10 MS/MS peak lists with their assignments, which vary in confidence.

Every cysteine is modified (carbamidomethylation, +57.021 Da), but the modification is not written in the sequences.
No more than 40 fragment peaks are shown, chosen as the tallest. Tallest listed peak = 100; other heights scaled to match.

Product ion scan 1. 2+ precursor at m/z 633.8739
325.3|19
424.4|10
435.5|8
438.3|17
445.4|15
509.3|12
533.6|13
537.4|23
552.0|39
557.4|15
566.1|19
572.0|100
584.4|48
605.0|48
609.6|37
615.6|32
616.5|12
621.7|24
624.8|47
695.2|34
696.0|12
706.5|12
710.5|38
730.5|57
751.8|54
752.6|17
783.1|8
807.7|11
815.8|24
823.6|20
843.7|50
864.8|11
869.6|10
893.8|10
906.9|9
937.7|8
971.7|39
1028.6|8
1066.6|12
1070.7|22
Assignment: VPVQLVGEAVGAK [0.99]
Molecular formula: C57H99N15O17 | Bonds covered: 7 of 12 | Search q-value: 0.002
Matched peaks: 730.5 y8 | 843.7 y9 | 584.4 y12^2 | 624.8 precursor-H2O^2 | 971.7 y10 | 537.4 b5 | 1070.7 y11 | 557.4 y6-NH3 | 445.4 y5 | 424.4 b4 | 893.8 b9

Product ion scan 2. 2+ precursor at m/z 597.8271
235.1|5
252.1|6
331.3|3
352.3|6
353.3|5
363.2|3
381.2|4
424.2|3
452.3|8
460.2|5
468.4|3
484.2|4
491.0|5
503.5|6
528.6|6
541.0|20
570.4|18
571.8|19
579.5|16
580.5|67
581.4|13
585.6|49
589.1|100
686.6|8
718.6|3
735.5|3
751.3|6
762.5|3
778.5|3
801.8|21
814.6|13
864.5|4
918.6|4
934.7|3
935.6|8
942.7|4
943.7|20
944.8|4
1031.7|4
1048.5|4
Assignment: NHEQIIEAIK [0.99]
Molecular formula: C52H87N15O17 | Bonds covered: 8 of 9 | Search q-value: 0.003
Matched peaks: 589.1 precursor-H2O^2 | 541.0 y9^2 | 943.7 y8 | 814.6 y7 | 686.6 y6 | 935.6 b8 | 252.1 b2 | 235.1 b2-NH3 | 460.2 y4 | 864.5 b7 | 944.8 y8 isotope | 918.6 b8-NH3 | 381.2 b3 | 1048.5 b9 | 1031.7 b9-NH3 | 331.3 y3 | 363.2 b3-H2O | 718.6 b6-NH3 | 735.5 b6

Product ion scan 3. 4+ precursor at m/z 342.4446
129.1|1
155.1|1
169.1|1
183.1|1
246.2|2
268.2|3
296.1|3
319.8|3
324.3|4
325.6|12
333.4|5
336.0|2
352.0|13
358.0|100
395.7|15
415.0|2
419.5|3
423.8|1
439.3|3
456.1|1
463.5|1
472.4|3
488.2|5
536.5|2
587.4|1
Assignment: unknown

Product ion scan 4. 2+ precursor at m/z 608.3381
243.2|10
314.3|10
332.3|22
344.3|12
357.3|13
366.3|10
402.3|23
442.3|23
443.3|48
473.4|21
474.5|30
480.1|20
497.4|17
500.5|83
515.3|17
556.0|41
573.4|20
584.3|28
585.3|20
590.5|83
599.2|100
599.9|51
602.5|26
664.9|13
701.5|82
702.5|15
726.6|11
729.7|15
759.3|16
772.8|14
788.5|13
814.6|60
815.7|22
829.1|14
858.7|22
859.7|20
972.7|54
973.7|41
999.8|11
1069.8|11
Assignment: SEGQLVEAVRK [0.99]
Molecular formula: C51H90N16O18 | Bonds covered: 5 of 10 | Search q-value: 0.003
Matched peaks: 599.2 precursor-H2O^2 | 500.5 y9^2 | 701.5 y6 | 814.6 y7 | 602.5 y5 | 402.3 b4 or y3 | 815.7 y7 isotope | 473.4 y4 | 515.3 b5 | 497.4 b5-H2O | 702.5 y6 isotope | 999.8 y9

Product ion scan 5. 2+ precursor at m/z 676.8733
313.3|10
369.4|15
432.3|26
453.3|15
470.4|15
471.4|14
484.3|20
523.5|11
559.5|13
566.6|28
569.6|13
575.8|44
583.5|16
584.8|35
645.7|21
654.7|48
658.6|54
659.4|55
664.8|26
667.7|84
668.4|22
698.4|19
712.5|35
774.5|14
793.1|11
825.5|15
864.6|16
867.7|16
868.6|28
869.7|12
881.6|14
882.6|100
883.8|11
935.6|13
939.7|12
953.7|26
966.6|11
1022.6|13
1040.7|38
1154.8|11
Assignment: no confident match

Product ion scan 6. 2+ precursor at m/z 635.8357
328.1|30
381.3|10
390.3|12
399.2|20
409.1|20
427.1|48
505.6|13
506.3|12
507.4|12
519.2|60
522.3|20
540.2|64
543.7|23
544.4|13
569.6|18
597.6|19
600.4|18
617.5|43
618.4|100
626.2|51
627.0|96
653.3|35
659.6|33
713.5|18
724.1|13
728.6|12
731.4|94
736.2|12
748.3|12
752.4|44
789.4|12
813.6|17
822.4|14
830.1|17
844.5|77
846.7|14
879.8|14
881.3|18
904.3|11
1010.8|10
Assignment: (+26)-EGDVLLVENTR [0.85]
Bonds covered: 6 of 10 | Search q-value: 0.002
Matched peaks: 618.4 y5 | 627.0 precursor-H2O^2 | 731.4 y6 | 844.5 y7 | 540.2 b5 | 519.2 y4 | 427.1 b4 | 752.4 b7 | 653.3 b6 | 328.1 b3 | 409.1 b4-H2O | 399.2 a4 | 522.3 b5-H2O | 390.3 y3

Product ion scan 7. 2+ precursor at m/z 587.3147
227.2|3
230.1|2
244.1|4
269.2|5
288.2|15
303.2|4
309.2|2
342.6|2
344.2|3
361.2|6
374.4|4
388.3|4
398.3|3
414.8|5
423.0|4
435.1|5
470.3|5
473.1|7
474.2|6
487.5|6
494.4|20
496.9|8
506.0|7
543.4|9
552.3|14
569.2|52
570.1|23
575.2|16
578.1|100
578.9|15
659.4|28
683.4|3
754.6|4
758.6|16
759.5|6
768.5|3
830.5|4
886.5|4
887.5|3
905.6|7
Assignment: GETQVGEVAKR [0.99]
Molecular formula: C48H84N16O18 | Bonds covered: 6 of 10 | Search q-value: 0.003
Matched peaks: 578.1 precursor-H2O^2 | 659.4 y6 | 494.4 y9^2 | 758.6 y7 | 288.2 b3 | 759.5 y7 isotope | 388.3 a4 | 303.2 y2 | 374.4 y3 | 886.5 y8 | 398.3 b4-H2O | 683.4 b7-H2O

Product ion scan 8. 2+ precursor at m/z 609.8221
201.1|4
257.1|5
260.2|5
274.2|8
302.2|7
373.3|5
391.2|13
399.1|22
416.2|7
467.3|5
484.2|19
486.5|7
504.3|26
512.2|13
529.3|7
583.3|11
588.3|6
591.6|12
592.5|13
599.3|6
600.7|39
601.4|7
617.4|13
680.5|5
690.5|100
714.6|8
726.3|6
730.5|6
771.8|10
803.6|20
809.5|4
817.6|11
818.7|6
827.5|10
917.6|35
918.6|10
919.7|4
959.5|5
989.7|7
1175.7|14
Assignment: (+26)-QFNISVEDIK [0.75]
Matched peaks: 690.5 y6 | 600.7 precursor-H2O^2 | 917.6 y8 | 504.3 y4 | 399.1 b3-NH3 | 803.6 y7 | 512.2 b4-NH3 | 827.5 b7-NH3 | 918.6 y8 isotope | 274.2 a2 | 416.2 b3 | 529.3 b4 | 486.5 y4-H2O | 588.3 a5 | 599.3 b5-NH3 | 260.2 y2 | 959.5 b8

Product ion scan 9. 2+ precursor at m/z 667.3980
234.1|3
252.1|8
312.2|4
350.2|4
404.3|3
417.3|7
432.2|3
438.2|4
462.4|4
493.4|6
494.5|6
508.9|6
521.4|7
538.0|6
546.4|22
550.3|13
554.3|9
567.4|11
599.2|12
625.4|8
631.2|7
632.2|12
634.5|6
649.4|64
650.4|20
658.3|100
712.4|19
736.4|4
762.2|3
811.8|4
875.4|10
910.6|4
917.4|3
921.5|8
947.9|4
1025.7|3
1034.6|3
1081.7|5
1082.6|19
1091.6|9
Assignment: K(+8)GDDVVNK(+8)PIPK(+8) [0.99]
Molecular formula: C40[13C]18H100N10[15N]6O18 | Bonds covered: 7 of 11 | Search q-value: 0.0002
Matched peaks: 658.3 precursor-H2O^2 | 1082.6 b10 | 712.4 y6 | 599.2 y11^2 | 252.1 y2 | 910.6 y8 | 462.4 y4 | 736.4 b7 | 234.1 y2-H2O | 1025.7 y9

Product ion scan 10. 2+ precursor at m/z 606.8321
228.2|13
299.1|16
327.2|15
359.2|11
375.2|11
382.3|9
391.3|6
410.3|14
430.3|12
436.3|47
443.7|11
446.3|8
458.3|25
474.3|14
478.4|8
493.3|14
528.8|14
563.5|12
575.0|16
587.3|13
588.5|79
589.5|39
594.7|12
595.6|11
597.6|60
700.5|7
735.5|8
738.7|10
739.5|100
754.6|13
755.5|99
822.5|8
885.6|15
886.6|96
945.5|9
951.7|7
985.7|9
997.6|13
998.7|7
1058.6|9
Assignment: VGAVMPSGM(ox)VIK(+8) [0.65]; alternatively VGAVM(ox)PSGMVIK(+8) [0.35]
These differ only in where the modification sits.
Matched peaks for the leading candidate: 755.5 y7 | 886.6 y8 | 597.6 precursor-H2O^2 | 458.3 b5 | 299.1 a4 | 327.2 b4 | 528.8 y10^2 | 493.3 y9^2 | 228.2 b3 | 430.3 a5 | 443.7 y8^2 | 985.7 y9 | 1058.6 b11 | 945.5 b10

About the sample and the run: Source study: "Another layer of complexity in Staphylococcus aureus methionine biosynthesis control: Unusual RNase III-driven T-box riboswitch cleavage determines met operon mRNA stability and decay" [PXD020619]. The sample was taken from Staphylococcus aureus subsp. aureus str. Newman. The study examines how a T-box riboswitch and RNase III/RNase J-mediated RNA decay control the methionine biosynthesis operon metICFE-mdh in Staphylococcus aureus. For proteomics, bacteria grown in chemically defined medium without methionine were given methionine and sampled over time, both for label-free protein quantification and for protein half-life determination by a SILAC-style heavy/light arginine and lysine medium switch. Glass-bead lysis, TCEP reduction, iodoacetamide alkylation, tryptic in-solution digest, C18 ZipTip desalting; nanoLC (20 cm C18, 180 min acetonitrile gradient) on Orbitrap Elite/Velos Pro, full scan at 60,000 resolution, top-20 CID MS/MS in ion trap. Digestion enzyme: trypsin. MS2 resolution: low (0.5 m/z tolerance).